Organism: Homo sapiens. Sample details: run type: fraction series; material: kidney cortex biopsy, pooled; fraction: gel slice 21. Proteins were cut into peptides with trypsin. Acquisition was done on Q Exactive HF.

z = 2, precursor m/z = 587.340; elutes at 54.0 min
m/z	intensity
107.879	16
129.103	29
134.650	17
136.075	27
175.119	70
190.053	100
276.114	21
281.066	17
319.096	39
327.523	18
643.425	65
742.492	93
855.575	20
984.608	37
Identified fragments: 175.119 y1 | 643.425 y5 | 742.492 y6 | 855.575 y7 | 984.608 y8 | 190.053 b1 | 319.096 b2
Suggested sequence: (ac)-M(ox)ELVQVLKR
Conf.: fairly confident
Elemental formula: C51H92N14O15S
Matched intensity: 75%
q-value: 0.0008
Protein: NADH dehydrogenase [ubiquinone] 1 alpha subcomplex subunit 12 (NDUFA12, Q9UI09)
Protein's organism: Homo sapiens